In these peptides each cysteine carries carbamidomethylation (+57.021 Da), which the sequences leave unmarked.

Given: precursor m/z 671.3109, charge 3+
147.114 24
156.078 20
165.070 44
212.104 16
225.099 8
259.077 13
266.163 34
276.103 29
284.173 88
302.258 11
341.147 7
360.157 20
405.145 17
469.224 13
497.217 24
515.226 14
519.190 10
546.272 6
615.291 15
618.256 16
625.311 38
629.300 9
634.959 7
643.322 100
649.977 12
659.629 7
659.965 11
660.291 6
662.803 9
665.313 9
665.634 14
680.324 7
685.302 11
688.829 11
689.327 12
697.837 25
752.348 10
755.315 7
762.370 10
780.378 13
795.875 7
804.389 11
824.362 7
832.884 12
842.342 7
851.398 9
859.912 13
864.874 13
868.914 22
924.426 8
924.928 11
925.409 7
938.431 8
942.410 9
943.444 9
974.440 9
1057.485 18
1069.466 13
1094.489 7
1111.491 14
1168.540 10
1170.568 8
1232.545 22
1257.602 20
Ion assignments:
643.322 y5
284.173 y2
625.311 y5-H2O
266.163 y2-H2O
276.103 b2
697.837 y11++
147.114 y1
497.217 internal-HPFD
868.914 y14++
1232.545 b10
360.157 internal-PFD
1257.602 y10
1057.485 y8
405.145 b3
618.256 b5
212.104 b2-CH4SO
665.634 precursor-NH3+++
864.874 b14++
859.912 y14-H2O++
259.077 b2-NH3
1069.466 b9
780.378 y6
689.327 y11-NH3++
649.977 precursor-CH4SO+++
688.829 y11-H2O++
804.389 y13++
924.928 y15-NH3++ isotope
685.302 b11++
762.370 y6-H2O
1168.540 b10-CH4SO
519.190 b4
943.444 y7
629.300 y10++
665.313 precursor-H2O+++
1170.568 y9
225.099 internal-HS
924.426 y15-NH3++
755.315 b6
795.875 y13-NH3++
341.147 b3-CH4SO
842.342 b7
546.272 y4
Possible peptides:
* M[Oxidation]QENVHSINYHPFDHK (confidence 99%)
Modifications: oxidation on M1
Theoretical neutral mass: 2010.9006 Da
Precursor error: +5.1 ppm
Bond coverage: 13 of 15
Organism: Equus caballus
Observed mass: 2010.911 Da

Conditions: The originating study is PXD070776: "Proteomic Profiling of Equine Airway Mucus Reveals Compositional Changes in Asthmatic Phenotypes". The analysed material came from Equus caballus. The digest was prepared with trypsin. Recorded with HCD fragmentation (instrument: Q Exactive HF).